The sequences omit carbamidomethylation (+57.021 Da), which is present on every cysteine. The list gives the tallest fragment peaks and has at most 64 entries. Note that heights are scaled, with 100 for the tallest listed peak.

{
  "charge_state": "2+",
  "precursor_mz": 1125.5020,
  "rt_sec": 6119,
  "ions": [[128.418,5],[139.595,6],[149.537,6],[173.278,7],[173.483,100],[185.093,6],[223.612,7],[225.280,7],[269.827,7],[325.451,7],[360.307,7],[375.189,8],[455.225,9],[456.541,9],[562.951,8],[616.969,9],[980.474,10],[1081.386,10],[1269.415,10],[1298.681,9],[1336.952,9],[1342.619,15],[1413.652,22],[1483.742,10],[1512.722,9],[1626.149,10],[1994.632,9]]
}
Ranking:
#1 DGCLYEVAYQAEAGWFSQR (prob. 0.60)
Precursor neutral mass: 2248.989 Da
Annotation: 980.474 = y8, 1342.619 = y11, 1413.652 = y12, 1512.722 = y13

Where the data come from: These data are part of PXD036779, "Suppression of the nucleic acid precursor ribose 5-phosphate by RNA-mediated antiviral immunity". The sample was taken from Homo sapiens. The study asks how the antiviral kinase PKR changes host glucose metabolism, and proposes that it phosphorylates and inhibits ribose 5-phosphate isomerase A (RPIA). In this proteomics part, split-Venus-tagged RPIA was co-expressed in PKR-suppressed HEK293 cells with either wild-type PKR or kinase-dead PKR (K296R). Complexes were captured by GFP-Trap to map phosphorylated residues. Enzyme: trypsin. Acquisition instrument: Orbitrap Fusion.